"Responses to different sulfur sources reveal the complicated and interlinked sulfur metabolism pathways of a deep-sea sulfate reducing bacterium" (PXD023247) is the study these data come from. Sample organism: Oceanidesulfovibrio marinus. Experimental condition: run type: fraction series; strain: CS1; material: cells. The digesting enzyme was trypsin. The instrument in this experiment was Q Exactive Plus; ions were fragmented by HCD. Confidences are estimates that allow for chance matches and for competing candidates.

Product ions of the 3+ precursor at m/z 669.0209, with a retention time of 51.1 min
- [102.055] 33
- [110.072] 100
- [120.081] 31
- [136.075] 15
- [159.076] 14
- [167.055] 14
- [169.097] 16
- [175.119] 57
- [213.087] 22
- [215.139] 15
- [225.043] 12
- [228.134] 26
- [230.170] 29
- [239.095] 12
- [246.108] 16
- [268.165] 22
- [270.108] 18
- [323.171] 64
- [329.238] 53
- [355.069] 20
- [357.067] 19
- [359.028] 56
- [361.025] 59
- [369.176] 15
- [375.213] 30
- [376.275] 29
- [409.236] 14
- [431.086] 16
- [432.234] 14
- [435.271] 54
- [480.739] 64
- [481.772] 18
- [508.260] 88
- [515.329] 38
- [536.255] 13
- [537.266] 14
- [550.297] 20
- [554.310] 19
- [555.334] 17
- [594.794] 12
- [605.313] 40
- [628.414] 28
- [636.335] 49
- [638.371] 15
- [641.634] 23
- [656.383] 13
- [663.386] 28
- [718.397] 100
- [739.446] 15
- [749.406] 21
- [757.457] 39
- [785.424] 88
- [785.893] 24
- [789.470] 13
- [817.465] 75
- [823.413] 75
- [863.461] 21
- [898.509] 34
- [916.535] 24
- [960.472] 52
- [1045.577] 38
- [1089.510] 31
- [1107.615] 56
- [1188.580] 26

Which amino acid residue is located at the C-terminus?
Arginine (R).

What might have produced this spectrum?
(tmt)-YDPLVVEHC(cam)LDLFR - 99%

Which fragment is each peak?
110.072 [immonium H] | 718.397 [b4] | 508.260 [b2] | 823.413 [y6] | 817.465 [b5] | 480.739 [y7++] | 175.119 [y1] | 435.271 [y3] | 960.472 [y7] | 605.313 [b3] | 1045.577 [b7] | 102.055 [immonium E] | 120.081 [immonium F] | 1089.510 [y8] | 230.170 [whole tag] | 663.386 [y5] | 1188.580 [y9] | 916.535 [b6] | 785.893 [b11++] | 213.087 [int(DP)] | 550.297 [y4] | 136.075 [immonium Y] | 789.470 [a5] | 536.255 [y8-H2O++] | 594.794 [y9++]

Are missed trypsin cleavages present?
Missed sites: 0.